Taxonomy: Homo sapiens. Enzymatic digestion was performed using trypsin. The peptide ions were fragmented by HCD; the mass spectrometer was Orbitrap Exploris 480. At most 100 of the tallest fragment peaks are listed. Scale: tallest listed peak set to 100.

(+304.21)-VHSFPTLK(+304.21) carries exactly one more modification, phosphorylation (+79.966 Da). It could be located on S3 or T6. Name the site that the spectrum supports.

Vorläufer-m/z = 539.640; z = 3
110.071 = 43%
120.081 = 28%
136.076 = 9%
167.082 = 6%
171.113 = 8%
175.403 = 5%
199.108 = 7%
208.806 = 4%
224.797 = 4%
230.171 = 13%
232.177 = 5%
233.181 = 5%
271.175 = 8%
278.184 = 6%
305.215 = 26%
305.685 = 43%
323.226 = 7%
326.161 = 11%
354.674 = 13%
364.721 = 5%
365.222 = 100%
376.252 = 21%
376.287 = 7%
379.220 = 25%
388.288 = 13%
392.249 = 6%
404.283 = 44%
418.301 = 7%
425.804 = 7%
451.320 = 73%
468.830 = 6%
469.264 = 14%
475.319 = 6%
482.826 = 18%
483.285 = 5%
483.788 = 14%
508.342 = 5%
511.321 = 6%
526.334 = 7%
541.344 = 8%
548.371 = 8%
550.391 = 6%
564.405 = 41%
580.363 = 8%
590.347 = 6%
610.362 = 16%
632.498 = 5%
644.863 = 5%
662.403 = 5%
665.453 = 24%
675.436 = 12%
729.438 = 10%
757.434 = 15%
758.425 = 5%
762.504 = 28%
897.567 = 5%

The ions b3^2 at 354.674, y3 at 665.453 and y4 at 762.504 fit S3 and not T6. The modification is on S3: (+304.21)-VHS(+79.97)FPTLK(+304.21).

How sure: very strong
Peak annotations: [(451.320, "y1"), (404.283, "b1"), (110.071, "imm. H"), (305.685, "b3-H3PO4^2"), (564.405, "y2"), (120.081, "imm. F"), (762.504, "y4"), (305.215, "intact tag"), (379.220, "b4-H3PO4^2"), (665.453, "y3"), (610.362, "b3-H3PO4"), (757.434, "b4-H3PO4"), (354.674, "b3^2"), (541.344, "b2"), (271.175, "b2^2"), (171.113, "internal PT-CO"), (376.287, "a1"), (199.108, "internal PT")]